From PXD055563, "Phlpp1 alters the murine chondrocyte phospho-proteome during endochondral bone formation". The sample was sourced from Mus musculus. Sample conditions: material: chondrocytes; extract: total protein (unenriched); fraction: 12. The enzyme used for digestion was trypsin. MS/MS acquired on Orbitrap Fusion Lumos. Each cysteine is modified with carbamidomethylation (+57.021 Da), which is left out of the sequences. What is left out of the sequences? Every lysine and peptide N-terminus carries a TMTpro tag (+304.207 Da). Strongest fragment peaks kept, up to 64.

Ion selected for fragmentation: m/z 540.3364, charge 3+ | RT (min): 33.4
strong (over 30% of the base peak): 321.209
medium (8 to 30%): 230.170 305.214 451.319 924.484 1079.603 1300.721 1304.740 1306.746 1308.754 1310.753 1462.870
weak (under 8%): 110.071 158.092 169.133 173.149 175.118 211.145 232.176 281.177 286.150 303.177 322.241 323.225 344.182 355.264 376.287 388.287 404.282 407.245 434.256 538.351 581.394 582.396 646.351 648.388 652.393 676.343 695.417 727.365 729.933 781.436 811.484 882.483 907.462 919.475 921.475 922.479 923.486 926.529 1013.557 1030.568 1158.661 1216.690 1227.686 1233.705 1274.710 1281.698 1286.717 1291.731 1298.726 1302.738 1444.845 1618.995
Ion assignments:
451.319	y1 +K
538.351	y2 +S
652.393	y4 +GG
781.436	y5 +E
882.483	y6 +T
1618.995	parent
305.214	tag ion
Proposed sequence: KTEGGSK
Estimated confidence: fairly high
Also possible: none
PTMs: only the fixed ones
Formula: C52[13C]21H126N12[15N]6O21
Monoisotopic mass: 1617.9872 Da
Matched intensity: 9%
From protein: MKIAA0297 protein (Tecpr2, Q6ZQE1)
Position in protein: 479-485
Organism: Mus musculus
Neutral mass: 1617.987 Da
Order not fixed by the main ion series: none